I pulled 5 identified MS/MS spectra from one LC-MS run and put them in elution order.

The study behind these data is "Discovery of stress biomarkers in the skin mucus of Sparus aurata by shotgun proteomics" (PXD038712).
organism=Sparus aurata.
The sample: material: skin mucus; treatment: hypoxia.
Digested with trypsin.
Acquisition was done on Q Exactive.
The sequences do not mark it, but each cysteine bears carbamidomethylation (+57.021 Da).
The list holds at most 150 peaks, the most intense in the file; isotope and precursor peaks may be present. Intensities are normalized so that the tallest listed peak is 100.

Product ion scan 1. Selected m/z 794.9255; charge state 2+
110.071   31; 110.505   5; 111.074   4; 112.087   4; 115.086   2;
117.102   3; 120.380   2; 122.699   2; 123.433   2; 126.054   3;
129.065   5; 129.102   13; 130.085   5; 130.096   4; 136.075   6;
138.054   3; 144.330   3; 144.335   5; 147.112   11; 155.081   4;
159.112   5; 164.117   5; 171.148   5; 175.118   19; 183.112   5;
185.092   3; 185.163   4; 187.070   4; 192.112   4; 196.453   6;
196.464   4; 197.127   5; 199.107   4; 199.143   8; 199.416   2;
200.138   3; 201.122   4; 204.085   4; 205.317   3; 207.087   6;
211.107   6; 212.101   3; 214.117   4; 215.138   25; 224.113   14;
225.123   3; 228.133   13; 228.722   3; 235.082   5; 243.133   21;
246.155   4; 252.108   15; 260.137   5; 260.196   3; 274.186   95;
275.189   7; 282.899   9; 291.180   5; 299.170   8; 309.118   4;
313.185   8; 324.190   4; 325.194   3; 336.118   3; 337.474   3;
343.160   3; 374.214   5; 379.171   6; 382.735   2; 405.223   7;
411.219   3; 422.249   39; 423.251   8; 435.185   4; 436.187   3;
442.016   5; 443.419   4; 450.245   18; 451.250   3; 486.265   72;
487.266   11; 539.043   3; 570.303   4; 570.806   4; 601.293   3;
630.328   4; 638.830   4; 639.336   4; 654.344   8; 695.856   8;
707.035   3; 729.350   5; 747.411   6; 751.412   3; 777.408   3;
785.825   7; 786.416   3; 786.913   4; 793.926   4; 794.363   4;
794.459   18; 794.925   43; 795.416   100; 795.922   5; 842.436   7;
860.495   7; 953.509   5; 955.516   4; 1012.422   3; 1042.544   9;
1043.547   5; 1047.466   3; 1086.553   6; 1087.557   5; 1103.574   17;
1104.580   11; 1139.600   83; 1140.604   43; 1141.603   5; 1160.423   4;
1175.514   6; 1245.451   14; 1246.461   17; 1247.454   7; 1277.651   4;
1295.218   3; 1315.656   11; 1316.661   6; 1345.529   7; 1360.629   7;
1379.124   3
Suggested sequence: VVNHPSLIQDPDVR
Probability: 0.99
Modified residues: none
Protein's organism: Sparus aurata
Precursor neutral mass: 1587.836 Da
Order not shown by the fragments: P11-D12
Fragment matches: 110.071 -> H immonium, 111.074 -> H immonium M+1, 112.087 -> R-NH3 immonium, 171.148 -> a2, 175.118 -> y1, 183.112 -> internal SL-H2O, 185.092 -> internal PS, 199.143 -> b2, 201.122 -> internal SL, 214.117 -> internal VN, 224.113 -> internal NH-CO, 252.108 -> internal NH, 274.186 -> y2, 275.189 -> y2 M+1, 313.185 -> b3, 422.249 -> a4, 423.251 -> a4 M+1, 450.245 -> b4, 451.250 -> b4 M+1, 486.265 -> y4, 487.266 -> y4 M+1, 570.303 -> y10²⁺, 570.806 -> y10²⁺ M+1, 601.293 -> y5, 638.830 -> y11²⁺, 639.336 -> y11²⁺ M+1, 654.344 -> internal PSLIQD, 695.856 -> y12²⁺, 729.350 -> y6, 747.411 -> b7, 786.416 -> precursor-NH3²⁺, 786.913 -> precursor-NH3²⁺ M+1, 794.925 -> precursor²⁺, 842.436 -> y7, 860.495 -> b8, 955.516 -> y8, 1042.544 -> y9, 1043.547 -> y9 M+1, 1086.553 -> b10-NH3, 1087.557 -> b10-NH3 M+1, 1103.574 -> b10, 1104.580 -> b10 M+1, 1139.600 -> y10, 1140.604 -> y10 M+1, 1141.603 -> y10 M+2, 1315.656 -> b12, 1316.661 -> b12 M+1

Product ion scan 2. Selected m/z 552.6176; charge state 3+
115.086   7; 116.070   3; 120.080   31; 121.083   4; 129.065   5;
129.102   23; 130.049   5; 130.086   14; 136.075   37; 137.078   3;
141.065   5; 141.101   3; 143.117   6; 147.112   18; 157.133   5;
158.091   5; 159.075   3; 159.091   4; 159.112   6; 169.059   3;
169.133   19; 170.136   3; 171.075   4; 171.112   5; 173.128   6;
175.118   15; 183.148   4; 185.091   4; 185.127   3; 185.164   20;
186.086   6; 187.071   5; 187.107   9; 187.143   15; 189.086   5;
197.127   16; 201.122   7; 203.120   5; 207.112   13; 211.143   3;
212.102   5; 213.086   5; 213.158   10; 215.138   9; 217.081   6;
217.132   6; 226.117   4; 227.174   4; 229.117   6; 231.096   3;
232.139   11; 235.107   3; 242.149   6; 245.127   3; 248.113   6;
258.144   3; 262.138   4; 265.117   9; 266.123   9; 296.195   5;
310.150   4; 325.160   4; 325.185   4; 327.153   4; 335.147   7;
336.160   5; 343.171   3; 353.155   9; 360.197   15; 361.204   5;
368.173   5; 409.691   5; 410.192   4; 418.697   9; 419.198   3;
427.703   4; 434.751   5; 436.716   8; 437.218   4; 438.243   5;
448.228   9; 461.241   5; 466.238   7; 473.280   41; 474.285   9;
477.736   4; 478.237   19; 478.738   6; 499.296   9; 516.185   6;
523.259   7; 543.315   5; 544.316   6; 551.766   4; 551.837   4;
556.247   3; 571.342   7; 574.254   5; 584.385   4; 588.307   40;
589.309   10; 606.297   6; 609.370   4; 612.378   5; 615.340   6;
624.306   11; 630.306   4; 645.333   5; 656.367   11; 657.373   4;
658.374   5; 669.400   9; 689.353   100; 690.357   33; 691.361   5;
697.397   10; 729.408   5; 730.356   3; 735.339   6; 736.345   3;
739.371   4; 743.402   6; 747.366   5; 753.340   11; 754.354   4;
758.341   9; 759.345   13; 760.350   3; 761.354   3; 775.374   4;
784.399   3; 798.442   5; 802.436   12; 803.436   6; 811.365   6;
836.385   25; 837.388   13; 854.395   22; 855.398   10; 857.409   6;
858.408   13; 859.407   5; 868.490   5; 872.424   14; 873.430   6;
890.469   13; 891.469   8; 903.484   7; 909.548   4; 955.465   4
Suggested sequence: GAHSLGTETITDLQGR
Probability: 0.99
Modified residues: none
Protein's organism: Sparus aurata
Precursor neutral mass: 1654.831 Da
Order not shown by the fragments: G1-A2
Fragment matches: 129.065 -> b2, 158.091 -> y1-NH3, 175.118 -> y1, 232.139 -> y2, 248.113 -> b3-H2O, 258.144 -> internal SLG, 266.123 -> b3, 325.160 -> a4, 335.147 -> b4-H2O, 343.171 -> y3-NH3, 353.155 -> b4, 360.197 -> y3, 361.204 -> y3 M+1, 368.173 -> b8-H2O²⁺, 418.697 -> b9-H2O²⁺, 419.198 -> b9-H2O²⁺ M+1, 427.703 -> b9²⁺, 438.243 -> a5, 448.228 -> b5-H2O, 466.238 -> b5, 473.280 -> y4, 474.285 -> y4 M+1, 523.259 -> b6, 588.307 -> y5, 589.309 -> y5 M+1, 606.297 -> b7-H2O, 624.306 -> b7, 689.353 -> y6, 690.357 -> y6 M+1, 691.361 -> y6 M+2, 735.339 -> b8-H2O, 736.345 -> b8-H2O M+1, 802.436 -> y7, 803.436 -> y7 M+1, 836.385 -> b9-H2O, 837.388 -> b9-H2O M+1, 854.395 -> b9, 855.398 -> b9 M+1, 903.484 -> y8

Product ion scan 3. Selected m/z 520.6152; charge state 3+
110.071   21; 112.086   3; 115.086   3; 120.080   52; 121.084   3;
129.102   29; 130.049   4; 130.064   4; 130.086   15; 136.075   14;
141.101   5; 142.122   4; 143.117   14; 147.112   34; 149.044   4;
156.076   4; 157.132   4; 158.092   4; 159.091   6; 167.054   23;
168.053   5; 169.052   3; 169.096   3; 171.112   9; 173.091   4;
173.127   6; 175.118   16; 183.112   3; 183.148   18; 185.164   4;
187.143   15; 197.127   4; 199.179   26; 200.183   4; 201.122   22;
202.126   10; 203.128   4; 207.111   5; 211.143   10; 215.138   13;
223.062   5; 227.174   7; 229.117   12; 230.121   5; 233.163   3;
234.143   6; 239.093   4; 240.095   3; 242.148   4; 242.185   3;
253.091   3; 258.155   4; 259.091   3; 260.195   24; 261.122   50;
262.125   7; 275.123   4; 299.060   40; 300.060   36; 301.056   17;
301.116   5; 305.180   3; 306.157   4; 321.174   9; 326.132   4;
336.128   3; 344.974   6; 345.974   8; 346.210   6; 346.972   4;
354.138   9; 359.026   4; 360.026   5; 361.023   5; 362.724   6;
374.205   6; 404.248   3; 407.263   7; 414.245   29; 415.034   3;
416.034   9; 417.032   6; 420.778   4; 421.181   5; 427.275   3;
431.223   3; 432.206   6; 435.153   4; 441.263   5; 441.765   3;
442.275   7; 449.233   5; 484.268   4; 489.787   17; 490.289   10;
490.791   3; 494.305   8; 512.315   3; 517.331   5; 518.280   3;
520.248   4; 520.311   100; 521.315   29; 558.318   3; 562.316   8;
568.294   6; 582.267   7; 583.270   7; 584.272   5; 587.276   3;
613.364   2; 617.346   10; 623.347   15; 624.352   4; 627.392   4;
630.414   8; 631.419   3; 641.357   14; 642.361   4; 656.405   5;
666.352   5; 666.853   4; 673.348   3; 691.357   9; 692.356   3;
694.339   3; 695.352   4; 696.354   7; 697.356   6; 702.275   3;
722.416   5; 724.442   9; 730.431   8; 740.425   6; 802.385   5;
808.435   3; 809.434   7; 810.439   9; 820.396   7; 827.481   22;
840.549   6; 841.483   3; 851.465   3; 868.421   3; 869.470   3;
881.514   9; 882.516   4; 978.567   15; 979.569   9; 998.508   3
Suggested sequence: ELRLEVEELQSSK
Probability: 0.99
Modified residues: none
Protein's organism: Sparus aurata
Precursor neutral mass: 1558.824 Da
Order not shown by the fragments: E1-L4
Fragment matches: 112.086 -> R-NH3 immonium, 129.102 -> y1-H2O, 130.086 -> y1-NH3, 147.112 -> y1, 215.138 -> a2, 234.143 -> y2, 321.174 -> y3, 431.223 -> y4-H2O, 432.206 -> y4-NH3, 449.233 -> y4, 494.305 -> b4-H2O, 512.315 -> b4, 562.316 -> y5, 613.364 -> a5, 623.347 -> b5-H2O, 624.352 -> b5-H2O M+1, 641.357 -> b5, 642.361 -> b5 M+1, 673.348 -> y6-H2O, 691.357 -> y6, 692.356 -> y6 M+1, 722.416 -> b6-H2O, 740.425 -> b6, 802.385 -> y7-H2O, 820.396 -> y7, 869.470 -> b7, 998.508 -> b8

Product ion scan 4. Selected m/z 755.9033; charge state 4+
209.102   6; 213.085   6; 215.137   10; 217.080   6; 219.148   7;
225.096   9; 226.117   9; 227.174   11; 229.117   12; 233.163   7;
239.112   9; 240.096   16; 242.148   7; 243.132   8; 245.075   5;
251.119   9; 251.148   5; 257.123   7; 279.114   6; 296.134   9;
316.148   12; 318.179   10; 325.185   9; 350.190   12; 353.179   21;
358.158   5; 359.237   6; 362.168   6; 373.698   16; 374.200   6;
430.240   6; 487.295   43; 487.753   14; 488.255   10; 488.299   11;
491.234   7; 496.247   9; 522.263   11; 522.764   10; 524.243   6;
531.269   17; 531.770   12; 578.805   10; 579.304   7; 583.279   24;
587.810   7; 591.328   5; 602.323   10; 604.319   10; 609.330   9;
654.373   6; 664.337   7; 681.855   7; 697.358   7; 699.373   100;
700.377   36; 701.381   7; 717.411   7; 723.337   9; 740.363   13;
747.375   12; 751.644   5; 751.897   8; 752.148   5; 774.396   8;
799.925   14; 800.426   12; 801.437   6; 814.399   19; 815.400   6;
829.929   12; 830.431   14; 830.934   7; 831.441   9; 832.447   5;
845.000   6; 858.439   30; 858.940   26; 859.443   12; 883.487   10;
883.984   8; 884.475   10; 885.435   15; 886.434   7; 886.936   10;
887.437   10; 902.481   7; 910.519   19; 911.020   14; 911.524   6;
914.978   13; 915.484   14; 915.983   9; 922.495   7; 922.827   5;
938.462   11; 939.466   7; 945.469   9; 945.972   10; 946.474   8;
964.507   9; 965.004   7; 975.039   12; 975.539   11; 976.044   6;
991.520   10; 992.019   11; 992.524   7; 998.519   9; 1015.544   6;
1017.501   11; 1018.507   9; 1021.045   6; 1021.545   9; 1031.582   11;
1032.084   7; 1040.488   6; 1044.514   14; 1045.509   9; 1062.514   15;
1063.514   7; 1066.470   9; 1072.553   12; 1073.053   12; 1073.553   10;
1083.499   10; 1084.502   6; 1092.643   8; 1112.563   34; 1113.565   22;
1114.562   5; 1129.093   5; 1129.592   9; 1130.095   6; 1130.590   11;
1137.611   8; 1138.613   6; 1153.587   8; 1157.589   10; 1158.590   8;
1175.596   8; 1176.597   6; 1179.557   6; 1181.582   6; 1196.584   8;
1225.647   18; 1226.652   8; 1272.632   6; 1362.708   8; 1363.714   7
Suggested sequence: QQLVSAHLDSLLGPQAHINLADPDGALAR
Probability: 0.99
Modified residues: none
Protein's organism: Sparus aurata
Precursor neutral mass: 3019.584 Da
Order not shown by the fragments: L3-H7, D9-L11, P14-A16, G25-A26, L27-R29
Fragment matches: 209.102 -> internal AH, 213.085 -> internal DP, 226.117 -> internal PQ, 227.174 -> internal LL, 229.117 -> internal LD, 239.112 -> b2-H2O, 240.096 -> b2-NH3, 242.148 -> internal QL, 251.148 -> internal HL, 257.123 -> b2, 296.134 -> internal SAH, 316.148 -> internal LDS, 350.190 -> y7²⁺, 353.179 -> b3-NH3, 359.237 -> y3, 373.698 -> b7-H2O²⁺, 374.200 -> b7-H2O²⁺ M+1, 430.240 -> b8-H2O²⁺, 487.295 -> y5, 487.753 -> b9-H2O²⁺, 488.255 -> b9-H2O²⁺ M+1, 488.299 -> y5 M+1, 531.269 -> b10-H2O²⁺, 531.770 -> b10-H2O²⁺ M+1, 587.810 -> b11-H2O²⁺, 602.323 -> y6, 604.319 -> y12-H2O²⁺, 609.330 -> b6-H2O, 681.855 -> y13²⁺, 699.373 -> y7, 700.377 -> y7 M+1, 701.381 -> y7 M+2, 747.375 -> b7-NH3, 751.644 -> precursor-NH3⁴⁺, 751.897 -> precursor-NH3⁴⁺ M+1, 752.148 -> precursor-NH3⁴⁺ M+2, 814.399 -> y8, 815.400 -> y8 M+1, 829.929 -> y16²⁺, 830.431 -> y16²⁺ M+1, 830.934 -> y16²⁺ M+2, 831.441 -> y16²⁺ M+3, 858.439 -> y17²⁺, 858.940 -> y17²⁺ M+1, 859.443 -> y17²⁺ M+2, 885.435 -> y9, 886.434 -> y9 M+1, 914.978 -> y18²⁺, 915.484 -> y18²⁺ M+1, 915.983 -> y18²⁺ M+2, 998.519 -> y10, 1062.514 -> b10-NH3, 1063.514 -> b10-NH3 M+1, 1072.553 -> y21²⁺, 1073.053 -> y21²⁺ M+1, 1073.553 -> y21²⁺ M+2, 1112.563 -> y11, 1113.565 -> y11 M+1, 1114.562 -> y11 M+2, 1129.093 -> y22²⁺, 1129.592 -> y22²⁺ M+1, 1130.095 -> y22²⁺ M+2, 1130.590 -> y22²⁺ M+3, 1175.596 -> b11-NH3, 1176.597 -> b11-NH3 M+1, 1225.647 -> y12, 1226.652 -> y12 M+1, 1362.708 -> y13, 1363.714 -> y13 M+1

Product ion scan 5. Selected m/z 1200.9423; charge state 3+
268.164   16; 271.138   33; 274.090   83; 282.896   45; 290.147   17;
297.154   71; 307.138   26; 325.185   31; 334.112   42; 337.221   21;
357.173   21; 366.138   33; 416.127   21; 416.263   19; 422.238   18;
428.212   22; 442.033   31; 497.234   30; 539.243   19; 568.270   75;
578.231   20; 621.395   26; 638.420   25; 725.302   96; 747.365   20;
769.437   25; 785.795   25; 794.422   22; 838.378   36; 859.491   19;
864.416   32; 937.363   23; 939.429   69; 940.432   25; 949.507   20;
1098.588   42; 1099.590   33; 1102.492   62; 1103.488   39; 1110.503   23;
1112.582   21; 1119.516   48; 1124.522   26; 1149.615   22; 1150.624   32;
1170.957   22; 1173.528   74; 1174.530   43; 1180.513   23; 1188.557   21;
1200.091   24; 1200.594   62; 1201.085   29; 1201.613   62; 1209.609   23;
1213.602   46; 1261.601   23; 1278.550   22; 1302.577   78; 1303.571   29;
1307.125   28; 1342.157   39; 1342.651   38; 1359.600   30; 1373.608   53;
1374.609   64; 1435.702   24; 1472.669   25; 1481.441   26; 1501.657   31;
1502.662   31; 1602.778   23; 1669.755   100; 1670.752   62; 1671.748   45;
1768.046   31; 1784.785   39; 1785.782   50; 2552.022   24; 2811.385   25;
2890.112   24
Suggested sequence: QILLGIQELLNEPNIQDPAQAEAYTIFCQDR
Probability: 0.90
Modified residues: only the fixed ones
Protein's organism: Sparus aurata
Precursor neutral mass: 3599.805 Da
Order not shown by the fragments: Q1-I6, Q7-Q16, P18-A19, C28-Q29, D30-R31
Fragment matches: 271.138 -> internal AQA, 290.147 -> y2, 297.154 -> internal PAQ, 325.185 -> internal PNI, 337.221 -> b3-H2O, 357.173 -> internal LNE, 428.212 -> internal GIQE, 497.234 -> internal PAQAE, 568.270 -> internal PNIQD, 578.231 -> y4, 621.395 -> b6-NH3, 638.420 -> b6, 725.302 -> y5, 838.378 -> y6, 939.429 -> y7, 940.432 -> y7 M+1, 1102.492 -> y8, 1103.488 -> y8 M+1, 1110.503 -> y19-NH3²⁺, 1173.528 -> y9, 1174.530 -> y9 M+1, 1302.577 -> y10, 1303.571 -> y10 M+1, 1373.608 -> y11, 1374.609 -> y11 M+1, 1501.657 -> y12, 1502.662 -> y12 M+1, 1669.755 -> y14, 1670.752 -> y14 M+1, 1671.748 -> y14 M+2, 1784.785 -> y15, 1785.782 -> y15 M+1